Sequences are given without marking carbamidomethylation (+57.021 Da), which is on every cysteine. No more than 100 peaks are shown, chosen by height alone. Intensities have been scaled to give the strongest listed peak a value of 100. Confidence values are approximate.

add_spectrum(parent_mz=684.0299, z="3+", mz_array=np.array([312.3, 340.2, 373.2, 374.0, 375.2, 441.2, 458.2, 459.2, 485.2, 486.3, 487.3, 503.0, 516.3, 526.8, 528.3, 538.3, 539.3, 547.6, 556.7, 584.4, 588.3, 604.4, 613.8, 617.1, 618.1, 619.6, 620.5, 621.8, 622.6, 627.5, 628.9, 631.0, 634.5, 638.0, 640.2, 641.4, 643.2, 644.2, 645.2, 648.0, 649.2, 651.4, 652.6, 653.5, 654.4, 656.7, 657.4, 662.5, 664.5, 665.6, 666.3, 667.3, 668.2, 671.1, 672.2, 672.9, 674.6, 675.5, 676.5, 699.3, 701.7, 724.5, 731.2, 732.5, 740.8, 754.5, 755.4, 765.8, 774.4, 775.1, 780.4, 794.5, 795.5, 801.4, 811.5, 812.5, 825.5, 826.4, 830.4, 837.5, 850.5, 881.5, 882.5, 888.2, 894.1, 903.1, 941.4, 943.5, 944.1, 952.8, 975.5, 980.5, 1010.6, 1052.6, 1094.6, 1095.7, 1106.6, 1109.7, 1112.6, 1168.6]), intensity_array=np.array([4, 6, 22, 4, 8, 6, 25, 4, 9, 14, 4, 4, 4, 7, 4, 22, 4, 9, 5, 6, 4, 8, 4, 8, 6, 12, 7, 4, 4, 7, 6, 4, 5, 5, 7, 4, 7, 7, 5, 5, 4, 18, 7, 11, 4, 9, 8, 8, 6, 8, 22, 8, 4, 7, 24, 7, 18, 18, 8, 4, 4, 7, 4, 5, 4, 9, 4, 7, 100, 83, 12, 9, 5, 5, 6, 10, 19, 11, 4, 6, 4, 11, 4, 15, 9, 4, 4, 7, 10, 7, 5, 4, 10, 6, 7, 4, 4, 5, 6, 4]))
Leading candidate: QM(+15.99)NIPVIADGGIANSGHIVK - 99%
Precursor error: +0.1 ppm; Share of listed intensity explained: 28%; Backbone bonds with an ion: 8 of 19; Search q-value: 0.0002; Stretches of unproven order: Q1-M2, N3-I4, P5-V6, A8-D9, N14-K20
Peak annotations: 373.2 = b3-NH3, 374.0 = b3-NH3 iso1, 485.2 = b4-H2O, 486.3 = b4-NH3, 487.3 = b4-NH3 iso1, 604.4 = b12-H2O 2+, 699.3 = b6, 754.5 = y7, 755.4 = y7 iso1, 774.4 = y16 2+, 794.5 = b7-H2O, 812.5 = b7, 825.5 = y8, 826.4 = y8 iso1, 888.2 = y18 2+, 894.1 = b18-H2O 2+, 1052.6 = y11, 1112.6 = b11

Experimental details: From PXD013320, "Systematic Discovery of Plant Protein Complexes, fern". The biological material was derived from Ceratopteris richardii. Protease used: trypsin. Instrument of acquisition: Orbitrap Fusion. Fragment m/z values are accurate only to about 0.5.